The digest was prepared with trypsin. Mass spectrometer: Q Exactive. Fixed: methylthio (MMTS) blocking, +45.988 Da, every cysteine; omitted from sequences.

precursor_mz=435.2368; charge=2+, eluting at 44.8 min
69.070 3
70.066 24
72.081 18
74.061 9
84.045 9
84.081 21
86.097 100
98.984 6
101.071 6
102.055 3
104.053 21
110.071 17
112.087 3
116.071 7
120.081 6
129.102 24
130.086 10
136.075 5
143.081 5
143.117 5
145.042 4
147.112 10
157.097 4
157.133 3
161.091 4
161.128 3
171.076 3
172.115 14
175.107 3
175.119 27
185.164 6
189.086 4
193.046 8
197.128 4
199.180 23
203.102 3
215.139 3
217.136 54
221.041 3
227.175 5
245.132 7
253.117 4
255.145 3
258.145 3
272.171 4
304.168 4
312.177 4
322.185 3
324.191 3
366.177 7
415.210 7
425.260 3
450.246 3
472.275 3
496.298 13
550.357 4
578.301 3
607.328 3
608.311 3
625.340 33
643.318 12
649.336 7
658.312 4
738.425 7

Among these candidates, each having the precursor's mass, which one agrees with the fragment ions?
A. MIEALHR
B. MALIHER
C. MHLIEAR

Choice A, MIEALHR. Counting the matched b and y ions gives 7 for A, 2 for B and 2 for C.

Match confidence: 99%
Annotation: 84.045 [imm E-H2O]; 86.097 [imm L/I]; 102.055 [imm E]; 104.053 [imm M]; 110.071 [imm H]; 112.087 [imm R-NH3]; 175.119 [y1]; 217.136 [a2]; 245.132 [b2]; 304.168 [y5-H2O++]; 312.177 [y2]; 322.185 [int ALH]; 425.260 [y3]; 496.298 [y4]; 607.328 [y5-H2O]; 608.311 [y5-NH3]; 625.340 [y5]; 738.425 [y6]